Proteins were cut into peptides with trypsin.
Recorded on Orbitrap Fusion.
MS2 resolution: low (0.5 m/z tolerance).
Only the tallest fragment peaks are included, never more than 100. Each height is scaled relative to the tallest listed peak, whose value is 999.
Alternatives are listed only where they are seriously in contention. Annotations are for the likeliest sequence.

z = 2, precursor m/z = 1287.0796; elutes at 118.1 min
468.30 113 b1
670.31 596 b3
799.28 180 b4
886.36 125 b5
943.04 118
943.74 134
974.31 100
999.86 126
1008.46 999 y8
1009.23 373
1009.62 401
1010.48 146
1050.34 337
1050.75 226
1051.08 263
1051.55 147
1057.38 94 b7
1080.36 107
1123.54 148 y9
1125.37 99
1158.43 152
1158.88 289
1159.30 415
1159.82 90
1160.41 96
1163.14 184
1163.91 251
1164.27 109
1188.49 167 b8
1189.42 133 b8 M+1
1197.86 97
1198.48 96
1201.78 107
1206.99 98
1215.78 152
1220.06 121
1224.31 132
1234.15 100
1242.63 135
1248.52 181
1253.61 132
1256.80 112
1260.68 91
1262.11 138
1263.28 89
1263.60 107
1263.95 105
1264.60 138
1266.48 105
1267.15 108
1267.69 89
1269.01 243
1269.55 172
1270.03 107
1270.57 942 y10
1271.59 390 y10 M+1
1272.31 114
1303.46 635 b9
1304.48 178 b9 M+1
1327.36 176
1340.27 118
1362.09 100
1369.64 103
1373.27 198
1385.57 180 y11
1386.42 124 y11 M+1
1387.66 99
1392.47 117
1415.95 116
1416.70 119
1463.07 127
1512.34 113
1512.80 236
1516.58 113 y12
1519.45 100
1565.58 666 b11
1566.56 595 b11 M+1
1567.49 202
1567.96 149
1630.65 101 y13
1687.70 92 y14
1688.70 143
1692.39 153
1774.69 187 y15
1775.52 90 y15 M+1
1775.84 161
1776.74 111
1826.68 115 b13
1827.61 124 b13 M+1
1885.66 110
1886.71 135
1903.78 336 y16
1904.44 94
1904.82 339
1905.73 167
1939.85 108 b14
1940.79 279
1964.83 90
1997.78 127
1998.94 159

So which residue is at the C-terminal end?
Arginine (R)

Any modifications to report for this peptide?
Yes, report a TMTpro tag on the N-terminus and carbamidomethylation on C16.

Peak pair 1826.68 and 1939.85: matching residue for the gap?
That is a gap of 113.17, so it matches leucine or isoleucine (L/I) (residue mass 113.08).

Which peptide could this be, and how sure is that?
[TMTpro]-YSDESGNMDFDNFISC[Carbamidomethyl]LVR [near certain, 99%]